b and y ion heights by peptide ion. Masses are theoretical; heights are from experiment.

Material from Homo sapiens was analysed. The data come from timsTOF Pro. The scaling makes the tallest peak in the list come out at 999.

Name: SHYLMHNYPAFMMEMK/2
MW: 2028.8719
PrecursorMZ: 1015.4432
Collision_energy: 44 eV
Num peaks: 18
225.098 991 b2
278.153 483 y2
388.162 847 b3
407.196 601 y3
501.246 999 b4
538.236 313 y4
632.286 559 b5
669.277 254 y5
769.345 432 b6
816.345 347 y6
883.388 440 b7
984.435 279 y8
1046.451 313 b8
1147.498 195 y9
1261.541 220 y10
1361.609 372 b11
1398.600 237 y11
1529.641 85 y12

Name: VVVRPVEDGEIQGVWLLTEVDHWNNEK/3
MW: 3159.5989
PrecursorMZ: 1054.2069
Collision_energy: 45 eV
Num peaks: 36
390.198 252 y3
454.314 198 b4
504.241 234 y4
540.788 216 b10++
585.762 387 y9++
636.286 819 y10++
650.435 540 b6
661.359 216 b12++
689.870 423 b13++
690.321 198 y5
692.828 450 y11++
739.404 513 b14++
749.370 252 y12++
779.477 225 b7
827.379 99 y6
832.444 288 b15++
842.410 468 y13++
888.986 261 b16++
894.504 558 b8
920.455 999 y15++
942.406 387 y7
951.526 378 b9
984.484 540 y16++
1041.475 279 y8
1080.568 108 b10
1134.058 378 y19++
1167.621 405 b21++
1170.517 99 y9
1236.150 234 b22++
1271.565 594 y10
1321.711 90 b12
1329.190 90 b23++
1378.733 333 b13
1384.649 234 y11
1497.733 90 y12
1507.754 90 b26++

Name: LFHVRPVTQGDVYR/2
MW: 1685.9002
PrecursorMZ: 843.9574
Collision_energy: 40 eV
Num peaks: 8
398.219 314 b3
437.251 999 y3
497.287 592 b4
609.299 185 y5
653.388 740 b5
849.509 259 b7
1034.526 796 y9
1250.664 759 b11

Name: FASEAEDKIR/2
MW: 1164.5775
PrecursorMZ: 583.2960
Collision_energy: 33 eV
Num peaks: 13
219.113 380 b2
288.203 342 y2
306.145 695 b3
416.298 885 y3
531.325 238 y4
660.367 476 y5
731.405 533 y6
750.294 285 b7
860.447 380 y7
878.389 219 b8
947.479 999 y8
991.473 371 b9
1018.516 228 y9

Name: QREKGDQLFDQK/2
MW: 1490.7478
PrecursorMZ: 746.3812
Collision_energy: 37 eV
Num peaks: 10
275.171 494 y2
390.198 999 y3
537.267 427 y4
650.351 528 y5
714.353 359 b6
842.411 258 b7
893.436 123 y7
955.496 696 b8
1217.591 236 b10
1345.650 258 b11

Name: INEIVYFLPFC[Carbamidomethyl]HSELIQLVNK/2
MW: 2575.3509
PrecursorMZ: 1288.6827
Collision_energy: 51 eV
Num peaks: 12
357.177 771 b3
360.224 228 y3
470.261 304 b4
473.308 999 y4
569.329 348 b5
601.367 130 y5
714.451 109 y6
732.393 228 b6
827.535 228 y7
879.461 532 b7
1340.699 478 y11
1487.767 109 y12

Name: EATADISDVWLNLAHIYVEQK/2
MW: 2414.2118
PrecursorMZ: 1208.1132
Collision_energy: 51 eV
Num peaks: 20
275.171 999 y2
373.172 336 b4
404.214 369 y3
488.199 176 b5
503.282 84 y4
601.283 630 b6
666.346 84 y5
688.315 193 b7
779.430 445 y6
803.342 92 b8
902.410 218 b9
916.489 437 y7
987.526 285 y8
1088.490 92 b10
1100.610 185 y9
1201.573 84 b11
1214.653 84 y10
1327.737 185 y11
1428.701 336 b13
1499.738 84 b14

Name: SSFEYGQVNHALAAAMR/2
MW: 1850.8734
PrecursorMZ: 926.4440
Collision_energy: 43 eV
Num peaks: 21
306.159 211 y2
322.140 449 b3
377.197 578 y3
448.234 284 y4
451.182 504 b4
519.271 559 y5
614.246 192 b5
632.355 999 y6
671.267 495 b6
703.392 495 y7
799.326 110 b7
840.451 367 y8
898.394 477 b8
954.494 586 y9
1053.562 477 y10
1149.496 247 b10
1181.621 202 y11
1220.533 339 b11
1238.642 596 y12
1401.706 211 y13
1404.654 358 b13

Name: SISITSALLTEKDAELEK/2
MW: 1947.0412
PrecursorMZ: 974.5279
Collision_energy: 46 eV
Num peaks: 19
201.123 999 b2
276.155 886 y2
288.155 661 b3
389.239 746 y3
401.239 788 b4
502.287 844 b5
589.319 366 y5
660.356 324 b7
704.346 830 y6
773.440 380 b8
832.441 141 y7
886.524 619 b9
961.484 816 y8
1062.531 535 y9
1175.615 295 y10
1288.699 281 y11
1359.737 155 y12
1430.774 310 b14
1547.816 563 y14